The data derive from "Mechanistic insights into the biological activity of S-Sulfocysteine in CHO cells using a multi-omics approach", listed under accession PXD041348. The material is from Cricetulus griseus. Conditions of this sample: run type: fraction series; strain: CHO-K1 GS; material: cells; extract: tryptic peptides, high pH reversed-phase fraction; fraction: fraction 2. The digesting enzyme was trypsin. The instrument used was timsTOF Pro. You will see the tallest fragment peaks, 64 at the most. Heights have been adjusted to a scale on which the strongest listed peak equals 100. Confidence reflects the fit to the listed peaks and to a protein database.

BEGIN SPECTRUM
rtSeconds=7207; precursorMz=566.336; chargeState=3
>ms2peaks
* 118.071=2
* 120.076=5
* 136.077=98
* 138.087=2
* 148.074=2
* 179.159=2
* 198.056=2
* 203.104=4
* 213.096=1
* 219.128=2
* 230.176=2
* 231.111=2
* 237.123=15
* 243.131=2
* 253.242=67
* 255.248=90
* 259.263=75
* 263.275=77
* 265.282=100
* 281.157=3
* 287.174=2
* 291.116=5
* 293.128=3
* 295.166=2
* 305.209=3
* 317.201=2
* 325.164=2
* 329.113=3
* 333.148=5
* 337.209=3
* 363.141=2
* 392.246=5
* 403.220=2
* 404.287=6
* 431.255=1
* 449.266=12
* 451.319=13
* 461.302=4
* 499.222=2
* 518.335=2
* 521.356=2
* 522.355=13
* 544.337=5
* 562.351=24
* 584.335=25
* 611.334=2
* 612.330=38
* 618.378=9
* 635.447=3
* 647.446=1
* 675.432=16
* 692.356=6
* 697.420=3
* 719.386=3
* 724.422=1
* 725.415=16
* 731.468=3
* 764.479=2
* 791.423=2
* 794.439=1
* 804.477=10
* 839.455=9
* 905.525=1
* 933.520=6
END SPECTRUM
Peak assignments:
  451.319 y1
  522.355 y2
  635.447 y3
  764.479 y4
  404.287 b1
  461.302 b2
  562.351 b3
  675.432 b4
  804.477 b5
  933.520 b6
  544.337 b3-H2O
  905.525 a6
Candidates, best first:
* (+304.21)-VGTLEEELAK(+304.21) (confidence 90%)
Formula: C63[13C]14H131N13[15N]4O24; Calculated mass: 1695.9904 Da; Explained intensity: 12%; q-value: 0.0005; Order taken from the database: none